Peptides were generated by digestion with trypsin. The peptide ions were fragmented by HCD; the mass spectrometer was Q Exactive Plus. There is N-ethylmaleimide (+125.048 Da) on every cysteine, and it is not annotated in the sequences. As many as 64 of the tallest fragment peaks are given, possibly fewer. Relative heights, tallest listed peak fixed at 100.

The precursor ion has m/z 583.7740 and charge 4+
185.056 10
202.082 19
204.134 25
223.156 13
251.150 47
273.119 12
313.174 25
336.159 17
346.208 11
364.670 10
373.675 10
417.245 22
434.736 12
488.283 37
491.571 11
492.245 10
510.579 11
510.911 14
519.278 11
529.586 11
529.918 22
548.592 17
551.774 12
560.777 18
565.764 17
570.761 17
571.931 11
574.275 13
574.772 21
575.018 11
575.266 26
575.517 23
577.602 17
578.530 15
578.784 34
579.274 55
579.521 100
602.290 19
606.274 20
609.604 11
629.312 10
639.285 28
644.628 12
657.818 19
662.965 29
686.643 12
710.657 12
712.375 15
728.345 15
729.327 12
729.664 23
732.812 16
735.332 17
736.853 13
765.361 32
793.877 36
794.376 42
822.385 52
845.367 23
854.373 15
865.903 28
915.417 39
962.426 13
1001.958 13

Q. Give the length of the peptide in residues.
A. The peptide has 26 residues.

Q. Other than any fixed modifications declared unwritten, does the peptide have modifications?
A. None.

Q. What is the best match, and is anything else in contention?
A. KSNASNSGGGGTGHHDGVSHAAAAGK (confidence 99%)

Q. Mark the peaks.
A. y_2 = 204.134, y_4 = 346.208, y_5 = 417.245, y_6 = 488.283, y_7++ = 313.174, y_8 = 712.375, y_10++ = 434.736, y_11++ = 492.245, y_12++ = 560.777, y_13++ = 629.312, y_14++ = 657.818, y_16++ = 736.853, y_16+++ = 491.571, y_17++ = 765.361, y_17+++ = 510.579, y_18++ = 793.877, y_18+++ = 529.586, y_19++ = 822.385, y_19+++ = 548.592, y_20++ = 865.903, y_20+++ = 577.602, y_22+++ = 644.628, y_23++ = 1001.958, y_25+++ = 735.332, b_6 = 602.290, b_8++ = 373.675, b_16++ = 732.812, b_19++ = 854.373, b_21+++ = 639.285, b_22+++ = 662.965, b_23+++ = 686.643, b_25+++ = 729.327, y_12-H2O++ = 551.774, b_7-H2O++ = 336.159, b_8-H2O++ = 364.670, b_19-H2O++ = 845.367, parent-H2O++++ = 579.274, parent-NH3++++ = 579.521, internal-SN = 202.082, internal-SNA = 273.119, y_17+++ M+1 = 510.911, b_25+++ M+1 = 729.664, y_18++ M+1 = 794.376